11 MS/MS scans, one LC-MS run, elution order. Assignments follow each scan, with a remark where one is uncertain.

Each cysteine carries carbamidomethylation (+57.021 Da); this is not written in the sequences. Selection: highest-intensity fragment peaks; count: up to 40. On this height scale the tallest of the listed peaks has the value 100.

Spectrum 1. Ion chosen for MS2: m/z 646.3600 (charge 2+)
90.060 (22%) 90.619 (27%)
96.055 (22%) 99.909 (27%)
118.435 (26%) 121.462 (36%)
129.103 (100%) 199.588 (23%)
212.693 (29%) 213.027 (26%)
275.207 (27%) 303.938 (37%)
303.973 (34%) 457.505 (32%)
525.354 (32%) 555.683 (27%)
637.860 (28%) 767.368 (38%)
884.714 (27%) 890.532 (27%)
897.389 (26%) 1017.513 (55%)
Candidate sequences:
* SGKEHIDHIKK | highly likely, 90%
Peak annotations: 129.103 = y1-H2O, 275.207 = y2, 525.354 = y4, 767.368 = b7, 890.532 = y7, 1017.513 = b9

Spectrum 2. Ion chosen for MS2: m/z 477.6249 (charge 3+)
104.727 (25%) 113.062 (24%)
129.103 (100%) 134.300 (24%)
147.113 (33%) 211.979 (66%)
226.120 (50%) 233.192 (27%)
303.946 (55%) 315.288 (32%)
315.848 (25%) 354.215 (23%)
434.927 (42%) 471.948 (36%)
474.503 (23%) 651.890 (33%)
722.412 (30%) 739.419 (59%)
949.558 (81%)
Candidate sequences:
* KPQKPIPRPQNK | highly likely, 90%
Peak annotations: 129.103 = y1-H2O, 147.113 = y1, 354.215 = b3, 434.927 = y11³⁺, 471.948 = parent-NH3³⁺, 651.890 = y11²⁺, 739.419 = y6, 949.558 = y8

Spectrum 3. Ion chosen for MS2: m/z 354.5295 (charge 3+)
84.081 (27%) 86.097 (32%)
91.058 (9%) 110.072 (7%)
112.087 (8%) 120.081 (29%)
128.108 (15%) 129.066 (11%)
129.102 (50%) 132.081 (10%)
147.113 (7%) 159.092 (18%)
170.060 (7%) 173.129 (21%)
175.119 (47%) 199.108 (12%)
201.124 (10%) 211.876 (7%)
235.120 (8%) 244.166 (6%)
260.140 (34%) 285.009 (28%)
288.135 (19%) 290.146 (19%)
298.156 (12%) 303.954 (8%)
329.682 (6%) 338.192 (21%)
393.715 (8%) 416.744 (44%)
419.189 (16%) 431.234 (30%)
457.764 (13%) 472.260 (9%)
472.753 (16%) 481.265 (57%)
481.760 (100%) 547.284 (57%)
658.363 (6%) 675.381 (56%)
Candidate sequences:
* VTWKKEDR | almost certain, 99%
Peak annotations: 84.081 = imm(K-NH3), 112.087 = imm(R-NH3), 159.092 = imm(W), 173.129 = a2, 175.119 = y1, 201.124 = b2, 260.140 = int. TW-CO, 288.135 = int. TW, 290.146 = y2, 329.682 = y5-NH3²⁺, 338.192 = y5²⁺, 419.189 = y3, 431.234 = y6²⁺, 472.753 = y7-H2O²⁺, 481.760 = y7²⁺, 547.284 = y4, 675.381 = y5

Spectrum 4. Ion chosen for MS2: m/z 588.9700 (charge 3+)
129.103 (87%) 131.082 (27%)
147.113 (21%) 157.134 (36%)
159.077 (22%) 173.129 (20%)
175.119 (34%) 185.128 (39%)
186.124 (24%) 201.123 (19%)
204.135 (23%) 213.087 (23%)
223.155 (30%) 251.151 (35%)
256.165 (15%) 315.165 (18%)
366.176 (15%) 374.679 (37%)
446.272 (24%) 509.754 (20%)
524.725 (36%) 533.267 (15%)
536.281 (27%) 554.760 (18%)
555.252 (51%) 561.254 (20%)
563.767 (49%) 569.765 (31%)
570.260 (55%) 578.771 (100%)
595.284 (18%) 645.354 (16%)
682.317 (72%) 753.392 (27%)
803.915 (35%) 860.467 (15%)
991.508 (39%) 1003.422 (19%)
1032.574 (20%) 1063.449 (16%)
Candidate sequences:
* SATSEEKSLEEKATVR | highly likely, 90%
Peak annotations: 131.082 = a2, 159.077 = b2, 175.119 = y1, 446.272 = y4, 536.281 = y14³⁺, 645.354 = y11²⁺, 753.392 = y13²⁺, 803.915 = y14²⁺, 1032.574 = y9

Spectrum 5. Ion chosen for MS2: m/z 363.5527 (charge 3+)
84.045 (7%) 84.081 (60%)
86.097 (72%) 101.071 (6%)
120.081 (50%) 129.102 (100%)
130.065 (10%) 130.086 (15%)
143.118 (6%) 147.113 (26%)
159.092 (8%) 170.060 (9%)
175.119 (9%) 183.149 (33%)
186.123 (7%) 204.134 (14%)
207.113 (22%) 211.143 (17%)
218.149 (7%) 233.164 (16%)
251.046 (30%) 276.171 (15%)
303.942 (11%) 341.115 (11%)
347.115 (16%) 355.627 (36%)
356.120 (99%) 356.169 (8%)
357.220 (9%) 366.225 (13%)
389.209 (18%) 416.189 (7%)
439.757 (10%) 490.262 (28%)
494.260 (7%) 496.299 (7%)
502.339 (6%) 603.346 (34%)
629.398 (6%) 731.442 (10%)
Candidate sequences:
* PLFKLTGQGK | almost certain, 99%
Peak annotations: 84.045 = imm(Q-NH3), 84.081 = imm(K-NH3), 86.097 = imm(L/I), 101.071 = imm(Q), 120.081 = imm(F), 129.102 = y1-H2O, 130.086 = y1-NH3, 147.113 = y1, 183.149 = a2, 186.123 = y2-H2O, 204.134 = y2, 211.143 = b2, 276.171 = int. FK, 357.220 = y7-H2O²⁺, 366.225 = y7²⁺, 439.757 = y8²⁺, 490.262 = y5, 496.299 = y9²⁺, 502.339 = int. LFKL, 603.346 = y6, 731.442 = y7

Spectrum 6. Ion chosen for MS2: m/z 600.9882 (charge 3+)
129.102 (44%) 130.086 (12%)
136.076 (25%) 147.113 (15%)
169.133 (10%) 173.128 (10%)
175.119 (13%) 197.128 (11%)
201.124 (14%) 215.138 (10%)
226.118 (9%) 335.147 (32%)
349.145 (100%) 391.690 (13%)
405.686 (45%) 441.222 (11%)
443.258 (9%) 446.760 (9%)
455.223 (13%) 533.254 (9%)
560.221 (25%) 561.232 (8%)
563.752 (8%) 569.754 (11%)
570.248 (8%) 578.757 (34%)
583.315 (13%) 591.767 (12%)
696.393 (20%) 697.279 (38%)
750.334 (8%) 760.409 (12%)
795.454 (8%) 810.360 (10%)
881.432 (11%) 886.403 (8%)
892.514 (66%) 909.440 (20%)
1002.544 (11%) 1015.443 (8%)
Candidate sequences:
* RCNEHLVPVLTYTAK | almost certain, 99%
Peak annotations: 129.102 = y1-H2O, 130.086 = y1-NH3, 136.076 = imm(Y), 147.113 = y1, 169.133 = int. VP-CO, 197.128 = int. VP, 201.124 = y2-NH3, 215.138 = int. LT, 349.145 = b5²⁺, 405.686 = b6²⁺, 446.760 = y8²⁺, 455.223 = b7²⁺, 560.221 = b4, 583.315 = y5, 696.393 = y6, 697.279 = b5, 795.454 = y7, 810.360 = b6, 892.514 = y8, 909.440 = b7

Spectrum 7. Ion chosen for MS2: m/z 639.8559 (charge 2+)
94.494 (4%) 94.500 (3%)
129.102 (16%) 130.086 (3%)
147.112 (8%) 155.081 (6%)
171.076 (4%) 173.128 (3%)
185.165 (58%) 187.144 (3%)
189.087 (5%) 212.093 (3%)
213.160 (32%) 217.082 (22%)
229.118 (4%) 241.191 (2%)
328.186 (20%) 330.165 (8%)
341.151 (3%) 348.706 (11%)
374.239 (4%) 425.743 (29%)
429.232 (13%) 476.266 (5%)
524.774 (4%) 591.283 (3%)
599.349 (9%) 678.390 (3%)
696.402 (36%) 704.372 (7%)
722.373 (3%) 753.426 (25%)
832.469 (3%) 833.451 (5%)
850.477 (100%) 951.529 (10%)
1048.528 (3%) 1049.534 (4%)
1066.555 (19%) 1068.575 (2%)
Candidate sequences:
* VLDTPGPPQNLK | almost certain, 99%
Peak annotations: 129.102 = y1-H2O, 130.086 = y1-NH3, 147.112 = y1, 155.081 = int. PG, 185.165 = a2, 189.087 = int. DT-CO, 213.160 = b2, 217.082 = int. DT, 229.118 = int. LD, 328.186 = b3, 330.165 = int. LDT, 348.706 = y6²⁺, 374.239 = y3, 425.743 = y8²⁺, 429.232 = b4, 476.266 = y9²⁺, 524.774 = y10-H2O²⁺, 599.349 = y5, 696.402 = y6, 753.426 = y7, 833.451 = y8-NH3, 850.477 = y8, 951.529 = y9, 1049.534 = y10-NH3, 1066.555 = y10

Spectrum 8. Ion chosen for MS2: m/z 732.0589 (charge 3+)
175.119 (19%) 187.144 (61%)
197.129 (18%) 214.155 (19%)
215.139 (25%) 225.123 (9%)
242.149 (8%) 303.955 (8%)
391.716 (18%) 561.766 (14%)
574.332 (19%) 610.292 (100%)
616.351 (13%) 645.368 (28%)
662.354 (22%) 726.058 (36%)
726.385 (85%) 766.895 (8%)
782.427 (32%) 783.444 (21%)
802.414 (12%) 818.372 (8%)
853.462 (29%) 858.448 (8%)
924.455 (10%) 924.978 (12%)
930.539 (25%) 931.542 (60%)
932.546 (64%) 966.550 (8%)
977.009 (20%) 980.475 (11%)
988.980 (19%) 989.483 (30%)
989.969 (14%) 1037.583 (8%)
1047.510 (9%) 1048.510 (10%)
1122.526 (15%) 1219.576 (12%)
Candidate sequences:
* QLEEESKAKNALAHALQSAR | highly likely, 90%
Peak annotations: 175.119 = y1, 214.155 = a2, 225.123 = b2-NH3, 242.149 = b2, 391.716 = y7²⁺, 574.332 = y5, 645.368 = y6, 662.354 = b12-H2O²⁺, 726.058 = parent-H2O³⁺, 726.385 = parent-NH3³⁺, 766.895 = b14-NH3²⁺, 782.427 = y7, 783.444 = y15²⁺, 802.414 = b15-NH3²⁺, 853.462 = y8, 858.448 = b16-H2O²⁺, 966.550 = y9, 977.009 = y18²⁺, 1037.583 = y10

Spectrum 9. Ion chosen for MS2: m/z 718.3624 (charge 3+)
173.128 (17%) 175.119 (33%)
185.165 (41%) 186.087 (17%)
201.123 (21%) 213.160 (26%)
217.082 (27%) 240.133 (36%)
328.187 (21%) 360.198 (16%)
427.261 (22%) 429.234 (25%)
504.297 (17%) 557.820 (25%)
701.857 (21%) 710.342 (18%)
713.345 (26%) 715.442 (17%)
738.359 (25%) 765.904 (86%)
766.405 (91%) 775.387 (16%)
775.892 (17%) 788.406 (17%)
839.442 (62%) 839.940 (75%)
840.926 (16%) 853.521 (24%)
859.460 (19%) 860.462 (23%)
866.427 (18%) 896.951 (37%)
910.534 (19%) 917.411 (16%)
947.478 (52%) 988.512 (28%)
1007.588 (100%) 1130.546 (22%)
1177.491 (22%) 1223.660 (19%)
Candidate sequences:
* GGVELQSGPKYEVVSDGLYR | about even, 60%
* anything else | about even, 40%
Peak annotations: 175.119 = y1, 710.342 = y6, 765.904 = b15²⁺, 766.405 = b15²⁺ iso1, 840.926 = y15-NH3²⁺, 896.951 = y16-H2O²⁺
Probable co-eluting peptide: VLDTPGPPVNVTVK (2+), giving 213.160 = b2, 328.187 = b3, 429.234 = b4, 910.534 = y9, 1007.588 = y10, 1223.660 = y12

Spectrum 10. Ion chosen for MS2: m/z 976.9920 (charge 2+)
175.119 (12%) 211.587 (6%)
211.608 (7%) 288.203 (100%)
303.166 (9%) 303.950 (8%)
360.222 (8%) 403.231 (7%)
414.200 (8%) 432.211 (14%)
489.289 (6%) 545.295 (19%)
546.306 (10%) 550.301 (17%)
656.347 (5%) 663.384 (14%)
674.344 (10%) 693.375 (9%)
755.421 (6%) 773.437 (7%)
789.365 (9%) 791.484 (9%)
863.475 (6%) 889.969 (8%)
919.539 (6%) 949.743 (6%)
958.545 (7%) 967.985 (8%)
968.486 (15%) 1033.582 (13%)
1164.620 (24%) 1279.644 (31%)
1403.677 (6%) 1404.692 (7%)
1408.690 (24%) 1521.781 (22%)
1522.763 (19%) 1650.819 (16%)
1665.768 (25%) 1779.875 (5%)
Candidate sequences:
* SSKELEDMNQKLFDLR | almost certain, 99%
Peak annotations: 175.119 = y1, 288.203 = y2, 303.166 = b3, 403.231 = y3, 414.200 = b4-H2O, 432.211 = b4, 545.295 = b5, 550.301 = y4, 663.384 = y5, 674.344 = b6, 789.365 = b7, 791.484 = y6, 889.969 = y14²⁺, 919.539 = y7, 967.985 = parent-H2O²⁺, 968.486 = parent-NH3²⁺, 1033.582 = y8, 1164.620 = y9, 1279.644 = y10, 1403.677 = b12, 1404.692 = b12 iso1, 1408.690 = y11, 1521.781 = y12, 1650.819 = y13, 1665.768 = b14

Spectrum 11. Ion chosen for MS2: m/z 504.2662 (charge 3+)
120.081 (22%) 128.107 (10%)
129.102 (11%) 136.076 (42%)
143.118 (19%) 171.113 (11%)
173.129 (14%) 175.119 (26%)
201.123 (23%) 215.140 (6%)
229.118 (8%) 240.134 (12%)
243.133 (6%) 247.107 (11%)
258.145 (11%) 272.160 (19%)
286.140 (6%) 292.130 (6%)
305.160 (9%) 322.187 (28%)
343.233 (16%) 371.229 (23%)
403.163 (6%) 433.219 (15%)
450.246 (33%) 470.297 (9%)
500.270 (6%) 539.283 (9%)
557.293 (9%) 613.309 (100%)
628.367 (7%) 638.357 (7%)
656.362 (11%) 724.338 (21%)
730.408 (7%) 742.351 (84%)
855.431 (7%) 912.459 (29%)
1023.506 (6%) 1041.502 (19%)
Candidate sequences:
* VTGLVEGLEYQFR | almost certain, 99%
Peak annotations: 120.081 = imm(F), 136.076 = imm(Y), 143.118 = int. GL-CO, 171.113 = int. GL, 173.129 = a2, 175.119 = y1, 201.123 = b2, 215.140 = int. LE-CO, 229.118 = int. VE, 240.134 = b3-H2O, 243.133 = int. LE, 258.145 = b3, 272.160 = int. TGL, 286.140 = int. VEG, 292.130 = int. YQ, 305.160 = y2-NH3, 322.187 = y2, 343.233 = a4, 371.229 = b4, 433.219 = y3-NH3, 450.246 = y3, 470.297 = b5, 613.309 = y4, 628.367 = a7, 638.357 = b7-H2O, 656.362 = b7, 724.338 = y5-H2O, 742.351 = y5, 855.431 = y6, 912.459 = y7, 1041.502 = y8

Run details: The sample was sourced from Mus musculus. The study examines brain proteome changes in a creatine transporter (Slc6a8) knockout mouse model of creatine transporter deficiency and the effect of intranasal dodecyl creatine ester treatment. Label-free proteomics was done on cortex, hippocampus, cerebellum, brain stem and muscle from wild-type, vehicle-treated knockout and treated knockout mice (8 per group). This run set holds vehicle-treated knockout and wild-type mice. Tissue proteins run briefly into an SDS-PAGE gel, single band excised, trypsin digested; label-free shotgun LC-MS/MS on a Q Exactive HF; Mascot search against mouse SwissProt. Proteolysis: trypsin. How were the spectra acquired? On Q Exactive HF, using HCD.